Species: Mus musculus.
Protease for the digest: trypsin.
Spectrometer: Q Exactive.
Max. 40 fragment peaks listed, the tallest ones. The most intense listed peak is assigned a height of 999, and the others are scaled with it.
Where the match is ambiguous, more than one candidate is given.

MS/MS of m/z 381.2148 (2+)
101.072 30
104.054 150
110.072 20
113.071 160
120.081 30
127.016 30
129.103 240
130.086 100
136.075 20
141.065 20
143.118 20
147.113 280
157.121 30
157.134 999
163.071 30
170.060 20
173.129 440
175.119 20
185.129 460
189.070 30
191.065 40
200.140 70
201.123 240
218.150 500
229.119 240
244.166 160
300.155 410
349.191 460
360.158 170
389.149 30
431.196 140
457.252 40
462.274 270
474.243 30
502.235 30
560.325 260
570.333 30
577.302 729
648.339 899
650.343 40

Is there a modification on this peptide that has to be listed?
No modification to report.

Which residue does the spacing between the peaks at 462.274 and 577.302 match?
The spacing comes out at 115.028. That corresponds to aspartate (D), residue mass 115.027.

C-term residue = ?
Lysine, written K.

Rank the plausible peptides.
- LADIMAK (confidence 0.99)

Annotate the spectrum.
147.113 = y1; 218.150 = y2; 349.191 = y3; 462.274 = y4; 577.302 = y5; 648.339 = y6; 185.129 = b2; 300.155 = b3; 129.103 = y1-18; 130.086 = y1-17; 200.140 = y2-18; 201.123 = y2-17; 157.134 = a2; 229.119 = int. DI; 360.158 = int. DIM; 431.196 = int. ADIM; 104.054 = imm(M)

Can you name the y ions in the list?
y1, y2, y3, y4, y5 and y6.